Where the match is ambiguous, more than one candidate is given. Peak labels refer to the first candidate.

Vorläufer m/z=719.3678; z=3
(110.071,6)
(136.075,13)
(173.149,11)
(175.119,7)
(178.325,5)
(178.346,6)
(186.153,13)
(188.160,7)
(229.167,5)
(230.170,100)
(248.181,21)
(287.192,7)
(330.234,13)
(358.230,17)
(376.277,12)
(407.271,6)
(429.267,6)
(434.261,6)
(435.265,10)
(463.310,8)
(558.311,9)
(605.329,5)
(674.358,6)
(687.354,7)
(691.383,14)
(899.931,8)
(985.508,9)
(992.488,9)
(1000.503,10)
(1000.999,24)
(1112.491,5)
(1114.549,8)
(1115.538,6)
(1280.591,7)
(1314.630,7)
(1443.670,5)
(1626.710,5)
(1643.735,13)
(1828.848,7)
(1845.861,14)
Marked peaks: 230.170 (tag ion), 330.234 (a1+), 358.230 (b1+), 376.277 (y1+), 429.267 (b2+), 463.310 (y2+), 558.311 (b3+), 687.354 (b4+), 899.931 (y14++)
Best hit: (tmt)-QAEEAEEQSNVNLSK(tmt) + a sodium ion in place of a proton (+21.982 Da) (site open), probability 40%; anything else, probability 60%
Neutral mass: 2155.082 Da

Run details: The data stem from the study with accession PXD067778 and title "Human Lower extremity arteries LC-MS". This one is from Homo sapiens. Experimental condition: material: lower extremity artery. Cleaved with trypsin. Instrument: TripleTOF 5600 (fragmentation by HCD).